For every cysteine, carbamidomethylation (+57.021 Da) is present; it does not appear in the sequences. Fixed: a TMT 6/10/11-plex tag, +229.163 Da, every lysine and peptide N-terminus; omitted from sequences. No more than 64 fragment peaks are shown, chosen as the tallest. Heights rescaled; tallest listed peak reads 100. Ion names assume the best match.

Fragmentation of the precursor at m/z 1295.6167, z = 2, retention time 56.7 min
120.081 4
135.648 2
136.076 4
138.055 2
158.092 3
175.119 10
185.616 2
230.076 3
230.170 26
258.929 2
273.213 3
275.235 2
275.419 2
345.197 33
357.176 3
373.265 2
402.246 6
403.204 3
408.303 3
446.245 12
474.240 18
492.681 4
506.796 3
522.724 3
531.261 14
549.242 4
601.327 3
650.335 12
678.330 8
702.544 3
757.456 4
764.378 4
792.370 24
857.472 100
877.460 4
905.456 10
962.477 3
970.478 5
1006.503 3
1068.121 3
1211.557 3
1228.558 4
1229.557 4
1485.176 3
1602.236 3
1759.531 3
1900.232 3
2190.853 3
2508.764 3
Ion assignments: y(1) +R (175.119), y(4) +GGN (403.204), y(9) (970.478), y(11) +EE (1228.558), b(1) +D (345.197), b(2) +E (474.240), b(3) +G (531.261), b(4) +F (678.330), b(5) +N (792.370), b(6) +I (905.456), b(7) +T (1006.503), y(1)-NH3 (158.092), y(5)-NH3 (549.242), a(2) (446.245), a(4) (650.335), a(5) (764.378), a(6) (877.460), int(AGID) (357.176), imm(F) (120.081), imm(Y) (136.076), whole tag (230.170), y(11) isotope (1229.557)
Ranked matches: {"DEGFNITAGIDEETGFVYGGNR": 0.99}
Molecular formula: C110[13C]4H169N28[15N]O40 | Calculated monoisotopic mass: 2589.2186 Da | Precursor mass error: +0.1 ppm | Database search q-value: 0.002 | Organism: Mus musculus | Observed mass: 2589.219 Da | Stretches of unproven order: A8-D11, T14-Y18, G19-N21

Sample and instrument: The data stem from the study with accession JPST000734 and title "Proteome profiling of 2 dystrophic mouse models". The sample analysed here came from Mus musculus. Experimental condition: strain: C57BL/6 background; material: tibialis anterior muscle; health: mixed: healthy and Duchenne muscular dystrophy models; multiplexed genotypes: wild type, mdx, mdx52 (3 mice each); fraction: IEF fraction 02. The digest was prepared with trypsin. Peptides were fragmented with HCD and the spectra were recorded on Q Exactive.